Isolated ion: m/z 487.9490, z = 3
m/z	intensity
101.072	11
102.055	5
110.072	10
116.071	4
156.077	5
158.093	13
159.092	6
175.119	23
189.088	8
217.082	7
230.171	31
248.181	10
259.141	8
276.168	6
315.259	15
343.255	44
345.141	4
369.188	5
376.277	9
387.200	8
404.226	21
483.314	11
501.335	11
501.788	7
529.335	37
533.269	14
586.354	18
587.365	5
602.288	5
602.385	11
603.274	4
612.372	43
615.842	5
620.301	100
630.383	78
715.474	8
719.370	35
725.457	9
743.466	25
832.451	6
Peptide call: [+229.1629]-LWTLVSEQTR
Conf.: very high
Modifications: a TMT 6/10/11-plex tag on the N-terminus
Mass error: +4.2 ppm
Intensity explained: 87%
Backbone bonds with an ion: 9 of 9
Source protein: Large ribosomal subunit protein uL15 (RPL27A, P46776)
Position in protein: 78-87
Residues the ladder does not order: none
Peaks accounted for: 175.12 (y1), 276.17 (y2), 404.23 (y3), 533.27 (y4), 620.30 (y5), 719.37 (y6), 832.45 (y7), 343.26 (b1), 529.34 (b2), 630.38 (b3), 743.47 (b4), 158.09 (y1-NH3), 259.14 (y2-NH3), 387.20 (y3-NH3), 602.29 (y5-H2O), 603.27 (y5-NH3), 612.37 (b3-H2O), 725.46 (b4-H2O), 315.26 (a1), 501.34 (a2), 602.39 (a3), 715.47 (a4), 189.09 (int. SE-CO), 217.08 (int. SE), 345.14 (int. SEQ), 101.07 (Q immonium), 102.06 (E immonium), 159.09 (W immonium), 230.17 (intact tag)

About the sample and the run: Species: Homo sapiens. Sample conditions: run type: fraction series; material: synovial tissue; mixed groups: rheumatoid arthritis pools and osteoarthritis pools; extract: high pH reversed-phase peptide fraction. Proteolysis: trypsin. Peptides were fragmented with HCD and the spectra were recorded on Q Exactive.